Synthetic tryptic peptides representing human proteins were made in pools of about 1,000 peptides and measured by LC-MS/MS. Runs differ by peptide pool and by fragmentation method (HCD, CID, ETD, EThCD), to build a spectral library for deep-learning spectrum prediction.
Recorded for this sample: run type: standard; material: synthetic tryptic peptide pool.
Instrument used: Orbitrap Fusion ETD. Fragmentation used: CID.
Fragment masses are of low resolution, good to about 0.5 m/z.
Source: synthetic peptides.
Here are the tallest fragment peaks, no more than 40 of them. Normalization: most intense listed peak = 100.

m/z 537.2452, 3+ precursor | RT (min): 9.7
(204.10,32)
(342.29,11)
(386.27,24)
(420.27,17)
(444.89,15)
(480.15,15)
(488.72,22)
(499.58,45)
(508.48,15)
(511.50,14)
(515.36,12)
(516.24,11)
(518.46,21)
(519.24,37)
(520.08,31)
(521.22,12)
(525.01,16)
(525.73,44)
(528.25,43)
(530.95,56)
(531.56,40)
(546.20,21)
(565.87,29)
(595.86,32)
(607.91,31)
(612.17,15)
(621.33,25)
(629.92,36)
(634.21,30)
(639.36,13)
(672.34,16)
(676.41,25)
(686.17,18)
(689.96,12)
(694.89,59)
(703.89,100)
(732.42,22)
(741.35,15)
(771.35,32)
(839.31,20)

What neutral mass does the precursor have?
The m/z less the proton mass (1.00728), all multiplied by 3, is 1608.714 Da.

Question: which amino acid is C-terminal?
Lysine, K.

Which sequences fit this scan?
GSHSEVQHNDVSEGK, 0.95

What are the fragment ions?
204.10,y2
420.27,y4
488.72,b9(2+) or b14(3+)
518.46,y14(3+)
519.24,y5
531.56,parent-H2O(3+)
546.20,b10(2+)
595.86,b11(2+)
621.33,y11(2+)
634.21,y6
639.36,b12(2+)
694.89,b13-H2O(2+)
703.89,b13(2+)
732.42,b14(2+)

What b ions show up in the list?
b10, b11, b12, b13 and b14.

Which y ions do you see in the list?
y2, y4, y5, y6, y11 and y14.

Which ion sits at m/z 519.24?
m/z 519.24: y5, the last 5 residues (VSEGK), charge 1+.

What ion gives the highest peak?
m/z 703.89 is b13(2+): the first 13 residues (GSHSEVQHNDVSE), charge 2+.